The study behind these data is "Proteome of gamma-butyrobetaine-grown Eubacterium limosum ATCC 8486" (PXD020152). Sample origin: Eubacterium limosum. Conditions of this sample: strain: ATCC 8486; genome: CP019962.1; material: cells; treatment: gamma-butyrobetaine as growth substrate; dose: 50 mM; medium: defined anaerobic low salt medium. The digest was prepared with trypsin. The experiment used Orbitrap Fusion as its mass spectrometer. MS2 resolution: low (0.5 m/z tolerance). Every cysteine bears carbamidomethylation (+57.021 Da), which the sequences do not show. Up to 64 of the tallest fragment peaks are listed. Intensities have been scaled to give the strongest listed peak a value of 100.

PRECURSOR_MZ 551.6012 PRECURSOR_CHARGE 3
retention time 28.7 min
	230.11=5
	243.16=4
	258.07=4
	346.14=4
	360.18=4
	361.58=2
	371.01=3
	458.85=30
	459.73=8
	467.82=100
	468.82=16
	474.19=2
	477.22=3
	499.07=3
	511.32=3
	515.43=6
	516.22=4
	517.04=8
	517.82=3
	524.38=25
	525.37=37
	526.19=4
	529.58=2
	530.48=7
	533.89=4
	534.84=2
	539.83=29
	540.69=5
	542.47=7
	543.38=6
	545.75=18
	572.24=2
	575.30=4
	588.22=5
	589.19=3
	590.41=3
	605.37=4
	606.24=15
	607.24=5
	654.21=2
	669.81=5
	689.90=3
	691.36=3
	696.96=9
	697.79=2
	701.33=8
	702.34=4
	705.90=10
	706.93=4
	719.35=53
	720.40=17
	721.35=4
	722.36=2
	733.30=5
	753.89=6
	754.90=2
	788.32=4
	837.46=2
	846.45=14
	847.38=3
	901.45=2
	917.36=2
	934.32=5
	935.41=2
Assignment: IESFELPDM[+15.9949]TQAQK
Match confidence: 99%
PTMs: oxidation on M9 | Calculated monoisotopic mass: 1651.7763 Da | Precursor mass error: +3.3 ppm | Explained intensity: 61% | Backbone bonds with an ion: 8 of 13 | Protein match: Trimethylamine methyltransferase (B2M23_02255, A0AAC9QRJ9) | Residues: 457-470 | Species: Eubacterium limosum | Residues the ladder does not order: I1-E2, S3-F4, D8-M9, A12-K14
Peak annotations:
	230.11=5 <?>
	243.16=4 <b2>
	258.07=4 <?>
	346.14=4 <y3>
	360.18=4 <?>
	361.58=2 <?>
	371.01=3 <?>
	458.85=30 <y8-H2O^2>
	459.73=8 <?>
	467.82=100 <y8^2>
	468.82=16 <?>
	474.19=2 <y4>
	477.22=3 <b4>
	499.07=3 <?>
	511.32=3 <?>
	515.43=6 <?>
	516.22=4 <?>
	517.04=8 <?>
	517.82=3 <?>
	524.38=25 <y9^2>
	525.37=37 <?>
	526.19=4 <?>
	529.58=2 <?>
	530.48=7 <?>
	533.89=4 <?>
	534.84=2 <?>
	539.83=29 <b9^2>
	540.69=5 <?>
	542.47=7 <?>
	543.38=6 <?>
	545.75=18 <precursor-H2O^3>
	572.24=2 <?>
	575.30=4 <y5>
	588.22=5 <?>
	589.19=3 <?>
	590.41=3 <?>
	605.37=4 <?>
	606.24=15 <b5>
	607.24=5 <b5 13C>
	654.21=2 <?>
	669.81=5 <?>
	689.90=3 <?>
	691.36=3 <?>
	696.96=9 <y12-H2O^2>
	697.79=2 <?>
	701.33=8 <b6-H2O>
	702.34=4 <b6-H2O 13C>
	705.90=10 <y12^2>
	706.93=4 <?>
	719.35=53 <b6>
	720.40=17 <b6 13C>
	721.35=4 <?>
	722.36=2 <?>
	733.30=5 <?>
	753.89=6 <?>
	754.90=2 <?>
	788.32=4 <?>
	837.46=2 <y7>
	846.45=14 <?>
	847.38=3 <?>
	901.45=2 <?>
	917.36=2 <?>
	934.32=5 <y8>
	935.41=2 <y8 13C>